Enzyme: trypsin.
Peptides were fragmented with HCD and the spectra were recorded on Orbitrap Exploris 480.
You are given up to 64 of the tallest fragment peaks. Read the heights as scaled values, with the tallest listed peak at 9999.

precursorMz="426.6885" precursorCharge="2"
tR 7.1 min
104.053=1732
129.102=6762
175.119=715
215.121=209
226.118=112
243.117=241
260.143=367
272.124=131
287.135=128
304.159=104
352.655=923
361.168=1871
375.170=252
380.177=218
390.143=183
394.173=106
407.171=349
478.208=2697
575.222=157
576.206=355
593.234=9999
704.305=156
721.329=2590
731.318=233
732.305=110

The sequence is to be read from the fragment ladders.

In neutral form, the 2+ precursor at m/z 426.6885 has a mass of 851.362 Da.

y ladder from the C-terminus, baseline water + proton = 19.018:
y1 175.119: +156.101 = R
y2 304.159: +129.040 = E
y3 407.171: +103.012 = C
y4 478.208: +71.037 = A
y5 593.234: +115.026 = D
y6 721.329: +128.095 = K
MH+ exceeds the last y ion by 131.04, corresponding to M

The b ladder begins at 1.007 (a proton) and is read from the N-terminus:
b2 260.143: +259.136 = maybe K + M; order not shown
b3 375.170: +115.027 = D

Peptide: MKDACER | calculated mass: 851.363 Da.

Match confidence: very strong, 99%
Interpreted peaks: y5 = 593.234, y4 = 478.208, y6 = 721.329, y6++ = 361.168, M immonium = 104.053, y6-NH3++ = 352.655, y1 = 175.119, b2 = 260.143, y5-NH3 = 576.206, y3 = 407.171, b3 = 375.170, b2-NH3 = 243.117, y3-NH3 = 390.143, y5-H2O = 575.222, y6-NH3 = 704.305, y2-NH3 = 287.135, y2 = 304.159